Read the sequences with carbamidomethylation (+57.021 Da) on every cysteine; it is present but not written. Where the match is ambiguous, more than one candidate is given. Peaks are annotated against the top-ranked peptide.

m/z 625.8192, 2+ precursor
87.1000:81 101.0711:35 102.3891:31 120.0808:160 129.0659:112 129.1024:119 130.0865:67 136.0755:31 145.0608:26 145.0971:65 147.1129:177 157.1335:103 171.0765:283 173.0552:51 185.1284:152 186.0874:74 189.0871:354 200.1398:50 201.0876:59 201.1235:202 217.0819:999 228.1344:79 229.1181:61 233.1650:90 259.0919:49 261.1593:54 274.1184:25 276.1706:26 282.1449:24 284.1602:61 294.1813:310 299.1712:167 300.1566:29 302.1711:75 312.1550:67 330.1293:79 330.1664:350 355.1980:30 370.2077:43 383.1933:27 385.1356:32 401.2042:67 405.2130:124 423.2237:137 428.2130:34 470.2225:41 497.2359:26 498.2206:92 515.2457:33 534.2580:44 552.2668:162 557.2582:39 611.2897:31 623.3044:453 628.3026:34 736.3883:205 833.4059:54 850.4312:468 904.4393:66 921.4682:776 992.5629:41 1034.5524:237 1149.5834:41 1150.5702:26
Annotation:
| m/z | ion |
|---|---|
| 120.0808 | imm(F) |
| 129.1024 | y1-H2O |
| 130.0865 | y1-NH3 |
| 147.1129 | y1 |
| 157.1335 | int. IA-CO |
| 185.1284 | int. IA |
| 186.0874 | int. AN |
| 189.0871 | a2 |
| 200.1398 | int. NL-CO |
| 201.0876 | int. AE |
| 201.1235 | int. DI-CO |
| 217.0819 | b2 |
| 228.1344 | int. NL |
| 229.1181 | int. DI |
| 259.0919 | int. EE |
| 276.1706 | y2-H2O |
| 294.1813 | y2 |
| 299.1712 | int. IAN |
| 300.1566 | int. DIA |
| 302.1711 | a3 |
| 312.1550 | y5^2 |
| 330.1293 | int. AEE |
| 330.1664 | b3 |
| 370.2077 | int. ANLA |
| 383.1933 | b4-H2O |
| 401.2042 | b4 |
| 405.2130 | y3-H2O |
| 423.2237 | y3 |
| 428.2130 | int. NLAE |
| 497.2359 | b5-H2O |
| 498.2206 | b5-NH3 |
| 515.2457 | b5 |
| 534.2580 | y4-H2O |
| 552.2668 | y4 |
| 623.3044 | y5 |
| 736.3883 | y6 |
| 833.4059 | y7-NH3 |
| 850.4312 | y7 |
| 904.4393 | y8-NH3 |
| 921.4682 | y8 |
| 1034.5524 | y9 |
| 1149.5834 | y10 |
Interpretation: TDIANLAEEFK, 99%
Intensity explained: 85%; Bonds covered: 10 of 10; Taxon: Mus musculus; Neutral mass: 1249.624 Da

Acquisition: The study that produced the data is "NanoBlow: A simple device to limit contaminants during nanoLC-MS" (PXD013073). Sample source (organism): Mus musculus. Whole mouse brain lysed in SDC, reduced/alkylated, trypsin digested, HLB-SPE cleanup; Easy-nLC 1000 with 7 cm C18-AQ column, 12 or 120 min gradients, Q Exactive positive mode, top-15 DDA HCD. Sample conditions: material: brain tryptic digest; dose: 500 ng peptide injected. The protease used was trypsin. Run on Q Exactive, fragmented with HCD.